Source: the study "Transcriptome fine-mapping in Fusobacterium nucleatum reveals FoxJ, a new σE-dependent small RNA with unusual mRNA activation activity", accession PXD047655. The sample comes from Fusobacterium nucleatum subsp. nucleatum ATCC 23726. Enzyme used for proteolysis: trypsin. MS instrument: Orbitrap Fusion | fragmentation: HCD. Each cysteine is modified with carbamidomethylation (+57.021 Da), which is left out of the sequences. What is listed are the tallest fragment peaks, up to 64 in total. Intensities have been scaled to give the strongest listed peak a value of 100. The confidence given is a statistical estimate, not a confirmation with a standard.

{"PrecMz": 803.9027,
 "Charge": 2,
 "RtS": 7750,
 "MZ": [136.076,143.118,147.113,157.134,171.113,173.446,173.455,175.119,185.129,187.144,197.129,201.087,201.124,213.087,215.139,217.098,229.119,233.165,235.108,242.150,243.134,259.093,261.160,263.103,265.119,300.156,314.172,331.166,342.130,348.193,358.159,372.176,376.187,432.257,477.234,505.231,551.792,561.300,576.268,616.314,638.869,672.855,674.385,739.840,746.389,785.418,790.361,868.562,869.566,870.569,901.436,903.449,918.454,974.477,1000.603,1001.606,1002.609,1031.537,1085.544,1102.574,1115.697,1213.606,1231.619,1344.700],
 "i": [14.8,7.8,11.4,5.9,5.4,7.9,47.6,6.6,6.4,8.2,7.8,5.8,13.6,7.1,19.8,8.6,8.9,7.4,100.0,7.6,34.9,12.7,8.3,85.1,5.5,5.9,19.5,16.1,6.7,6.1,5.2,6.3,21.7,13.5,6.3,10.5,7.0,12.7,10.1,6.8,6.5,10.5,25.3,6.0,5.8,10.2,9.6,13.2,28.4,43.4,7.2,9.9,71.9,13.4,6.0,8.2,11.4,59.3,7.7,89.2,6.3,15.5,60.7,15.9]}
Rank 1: N(+0.98)FLEALDELEREK
Confidence: 0.99
Also possible: none found
PTMs: deamidation on N1 | Monoisotopic mass: 1605.7886 Da | Mass error: +1.4 ppm | Intensity explained: 70% | Backbone bonds with an ion: 10 of 12 | Organism: Fusobacterium nucleatum | Order not fixed by the main ion series: D7-E8, R11-E12
Peak identities:
| m/z | ion |
|---|---|
| 147.11 | y1 |
| 157.13 | internal AL-CO |
| 185.13 | internal AL |
| 201.09 | internal EA |
| 201.12 | internal LD-CO |
| 215.14 | internal LE-CO |
| 229.12 | internal LD |
| 233.17 | internal FL-CO |
| 235.11 | a2 |
| 243.13 | internal LE |
| 261.16 | internal FL |
| 263.10 | b2 |
| 300.16 | internal ALD |
| 314.17 | internal LEA |
| 348.19 | a3 |
| 358.16 | internal LDE |
| 372.18 | internal ELE |
| 376.19 | b3 |
| 432.26 | y3 |
| 477.23 | a4 |
| 505.23 | b4 |
| 551.79 | y9 2+ |
| 561.30 | y4 |
| 576.27 | b5 |
| 616.31 | y10 2+ |
| 672.86 | y11 2+ |
| 674.39 | y5 |
| 746.39 | y12 2+ |
| 785.42 | y6-H2O |
| 918.45 | y7 |
| 1031.54 | y8 |
| 1085.54 | y9-NH3 |
| 1102.57 | y9 |
| 1213.61 | y10-H2O |
| 1231.62 | y10 |
| 1344.70 | y11 |